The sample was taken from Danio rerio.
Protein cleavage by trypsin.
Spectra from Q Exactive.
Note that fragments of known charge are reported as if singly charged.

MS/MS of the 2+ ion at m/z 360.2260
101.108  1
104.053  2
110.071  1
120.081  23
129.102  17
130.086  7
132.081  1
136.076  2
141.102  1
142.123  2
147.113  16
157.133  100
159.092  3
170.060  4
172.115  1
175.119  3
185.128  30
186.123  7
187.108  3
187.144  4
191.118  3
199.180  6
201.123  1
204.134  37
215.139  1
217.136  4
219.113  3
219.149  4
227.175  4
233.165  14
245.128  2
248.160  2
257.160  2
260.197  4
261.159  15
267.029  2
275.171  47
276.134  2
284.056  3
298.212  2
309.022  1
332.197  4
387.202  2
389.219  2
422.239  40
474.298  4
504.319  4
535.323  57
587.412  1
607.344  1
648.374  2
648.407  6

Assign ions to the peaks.
y1 147.113, y2 204.134, y3 275.171, y4 422.239, y5 535.323, y6 648.407, b2 185.128, b3 298.212, y1-H2O 129.102, y1-NH3 130.086, y2-H2O 186.123, y2-NH3 187.108, y3-H2O 257.160, a2 157.133, int FA-CO 191.118, int LL-CO 199.180, int FA 219.113, int LL 227.175, int LF-CO 233.165, int LF 261.159, int FAG 276.134, int LFA 332.197, int LFAG 389.219, immonium K 101.108, immonium F 120.081

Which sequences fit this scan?
ALLFAGK [99%]

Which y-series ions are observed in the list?
y1, y2, y3, y4, y5 and y6.

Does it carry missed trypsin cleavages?
The peptide contains none.